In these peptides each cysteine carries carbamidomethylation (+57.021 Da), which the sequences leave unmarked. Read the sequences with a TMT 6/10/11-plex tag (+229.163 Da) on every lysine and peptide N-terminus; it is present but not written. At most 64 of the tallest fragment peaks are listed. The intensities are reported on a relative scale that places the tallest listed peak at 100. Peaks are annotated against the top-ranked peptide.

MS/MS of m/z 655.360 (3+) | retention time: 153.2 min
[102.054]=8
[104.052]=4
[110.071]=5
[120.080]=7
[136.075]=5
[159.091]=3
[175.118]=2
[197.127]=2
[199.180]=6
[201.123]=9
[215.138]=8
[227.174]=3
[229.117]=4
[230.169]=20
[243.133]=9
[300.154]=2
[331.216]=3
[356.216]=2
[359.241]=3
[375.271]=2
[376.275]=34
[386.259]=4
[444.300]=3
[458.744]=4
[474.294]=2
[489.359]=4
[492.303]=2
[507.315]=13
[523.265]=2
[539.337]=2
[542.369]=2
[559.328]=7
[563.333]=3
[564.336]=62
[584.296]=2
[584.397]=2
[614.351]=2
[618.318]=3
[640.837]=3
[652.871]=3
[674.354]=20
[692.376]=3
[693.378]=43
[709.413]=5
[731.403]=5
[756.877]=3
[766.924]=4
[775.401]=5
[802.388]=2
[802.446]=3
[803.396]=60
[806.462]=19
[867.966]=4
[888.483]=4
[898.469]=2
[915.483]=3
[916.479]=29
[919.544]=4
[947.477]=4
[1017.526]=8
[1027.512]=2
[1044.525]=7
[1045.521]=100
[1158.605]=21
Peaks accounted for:
ion	m/z
y(1) +K	376.28
y(2) +M	507.32
y(3) +G	564.34
y(4) +E	693.38
y(5) +I	806.46
y(6) +I	919.54
b(1) +T	331.22
b(2) +L	444.30
b(3) +N[Deamidated]	559.33
b(4) +D	674.35
b(5) +E	803.40
b(6) +L	916.48
b(7) +E	1045.52
b(8) +I	1158.61
b(6)-H2O	898.47
b(7)-H2O	1027.51
a(5)	775.40
a(6)	888.48
a(7)	1017.53
internal II-CO	199.18
internal LN[Deamidated]-CO	201.12
internal EL-CO	215.14
internal II	227.17
internal LN[Deamidated]	229.12
internal EL	243.13
internal IEG	300.15
internal LEI	356.22
E immonium	102.05
M immonium	104.05
intact tag	230.17
Putative peptide: TLN[Deamidated]DELEIIEGMK
Estimated probability: 99%
Modified residues: deamidation on N3 | Monoisotopic mass: 1963.0589 Da | Share of listed intensity explained: 82% | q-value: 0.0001 | Organism: Felis catus | Residues whose order the peaks leave open: none

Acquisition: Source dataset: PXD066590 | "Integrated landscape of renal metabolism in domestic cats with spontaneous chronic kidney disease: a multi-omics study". Taxonomy: Felis catus. Conditions of this sample: material: kidney cortex. For digestion, trypsin was used. The peptides were measured on Orbitrap Fusion Lumos.